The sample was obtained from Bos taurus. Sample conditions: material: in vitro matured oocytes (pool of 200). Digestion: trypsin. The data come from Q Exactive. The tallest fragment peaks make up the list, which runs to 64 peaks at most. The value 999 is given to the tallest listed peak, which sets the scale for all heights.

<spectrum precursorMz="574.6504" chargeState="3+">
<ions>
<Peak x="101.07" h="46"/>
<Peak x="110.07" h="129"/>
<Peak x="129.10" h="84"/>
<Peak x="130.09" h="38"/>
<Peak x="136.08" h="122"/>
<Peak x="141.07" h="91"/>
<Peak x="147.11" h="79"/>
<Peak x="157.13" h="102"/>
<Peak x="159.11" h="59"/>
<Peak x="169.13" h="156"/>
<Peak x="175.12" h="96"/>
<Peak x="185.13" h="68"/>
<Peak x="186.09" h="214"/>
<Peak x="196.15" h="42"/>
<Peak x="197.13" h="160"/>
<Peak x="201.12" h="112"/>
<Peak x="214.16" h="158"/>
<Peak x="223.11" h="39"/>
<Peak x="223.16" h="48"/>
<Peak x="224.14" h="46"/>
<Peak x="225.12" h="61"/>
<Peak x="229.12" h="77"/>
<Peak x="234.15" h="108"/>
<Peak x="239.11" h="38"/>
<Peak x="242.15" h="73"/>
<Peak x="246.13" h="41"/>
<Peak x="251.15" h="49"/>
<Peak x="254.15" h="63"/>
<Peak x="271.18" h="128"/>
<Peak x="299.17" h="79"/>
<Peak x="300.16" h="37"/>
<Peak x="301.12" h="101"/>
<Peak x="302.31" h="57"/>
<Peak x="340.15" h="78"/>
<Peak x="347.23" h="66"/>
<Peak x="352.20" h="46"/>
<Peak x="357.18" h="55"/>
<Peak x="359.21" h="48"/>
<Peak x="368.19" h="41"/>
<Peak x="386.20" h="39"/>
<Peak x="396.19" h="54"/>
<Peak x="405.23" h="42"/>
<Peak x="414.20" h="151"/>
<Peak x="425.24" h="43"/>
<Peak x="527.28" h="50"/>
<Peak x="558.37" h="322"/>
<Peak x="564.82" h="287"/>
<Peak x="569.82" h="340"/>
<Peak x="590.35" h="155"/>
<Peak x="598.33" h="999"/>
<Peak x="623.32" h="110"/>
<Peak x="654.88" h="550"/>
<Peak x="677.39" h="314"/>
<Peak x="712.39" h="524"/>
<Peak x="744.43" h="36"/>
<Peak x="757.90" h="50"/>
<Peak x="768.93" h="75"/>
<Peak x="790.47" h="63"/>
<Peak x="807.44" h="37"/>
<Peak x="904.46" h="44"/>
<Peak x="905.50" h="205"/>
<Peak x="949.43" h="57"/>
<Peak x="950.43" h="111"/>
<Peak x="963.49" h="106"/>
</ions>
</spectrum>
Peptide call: GGALDIGPLTQSPRPSR - 90%
Calculated monoisotopic mass: 1720.9220 Da
Mass error: +4.3 ppm
Backbone bonds with an ion: 7 of 16
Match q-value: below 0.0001
Fragment ions: imm Q (101.07) | internal-AL-CO (157.13) | y1 (175.12) | internal-AL (185.13) | b3 (186.09) | internal-LD-CO (201.12) | internal-LD (229.12) | internal-GAL (242.15) | a4 (271.18) | b4 (299.17) | internal-ALD (300.16) | internal-GALD (357.18) | y3 (359.21) | a5 (386.20) | b5-H2O (396.19) | b5 (414.20) | b6 (527.28) | y10^2 (569.82) | y11^2 (598.33) | y12^2 (654.88) | y13^2 (712.39) | y14^2 (768.93)